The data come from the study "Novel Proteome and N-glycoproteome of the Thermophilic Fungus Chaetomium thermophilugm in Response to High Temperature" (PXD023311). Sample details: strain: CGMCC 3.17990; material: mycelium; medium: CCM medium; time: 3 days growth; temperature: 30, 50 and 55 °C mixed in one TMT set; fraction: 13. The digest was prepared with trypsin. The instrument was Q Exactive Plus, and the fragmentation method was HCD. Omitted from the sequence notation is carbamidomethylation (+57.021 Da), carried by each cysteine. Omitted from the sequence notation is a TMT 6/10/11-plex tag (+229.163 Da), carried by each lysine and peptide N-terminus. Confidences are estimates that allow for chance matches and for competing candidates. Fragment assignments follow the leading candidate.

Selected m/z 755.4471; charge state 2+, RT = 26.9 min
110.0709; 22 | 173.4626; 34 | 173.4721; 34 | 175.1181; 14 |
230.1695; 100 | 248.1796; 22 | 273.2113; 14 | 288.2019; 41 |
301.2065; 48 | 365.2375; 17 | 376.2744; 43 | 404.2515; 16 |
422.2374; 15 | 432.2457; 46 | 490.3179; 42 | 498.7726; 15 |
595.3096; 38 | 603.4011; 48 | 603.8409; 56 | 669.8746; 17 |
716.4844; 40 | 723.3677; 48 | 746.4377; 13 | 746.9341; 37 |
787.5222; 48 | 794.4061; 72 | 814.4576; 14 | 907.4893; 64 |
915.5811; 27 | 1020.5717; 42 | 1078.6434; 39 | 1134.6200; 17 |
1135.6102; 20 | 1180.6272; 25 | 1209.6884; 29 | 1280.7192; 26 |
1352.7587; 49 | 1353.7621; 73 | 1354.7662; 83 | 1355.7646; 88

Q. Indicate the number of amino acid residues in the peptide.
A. It has 9 residues.

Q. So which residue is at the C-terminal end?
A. Residue: lysine (K).

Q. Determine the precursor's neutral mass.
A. Subtract 1.00728 from the m/z and multiply the result by 2: 1508.880 Da.

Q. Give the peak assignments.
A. 376.2744 (y1), 490.3179 (y2), 603.4011 (y3), 716.4844 (y4), 787.5222 (y5), 915.5811 (y6), 1078.6434 (y7), 1209.6884 (y8), 301.2065 (b1), 432.2457 (b2), 595.3096 (b3), 723.3677 (b4), 794.4061 (b5), 907.4893 (b6), 1020.5717 (b7), 1134.6200 (b8), 273.2113 (a1), 404.2515 (a2), 746.4377 (precursor-H2O²⁺), 746.9341 (precursor-NH3²⁺), 230.1695 (whole tag)

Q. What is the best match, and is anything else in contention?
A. AMYQALLNK [99%]

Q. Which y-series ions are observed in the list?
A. y1, y2, y3, y4, y5, y6, y7 and y8.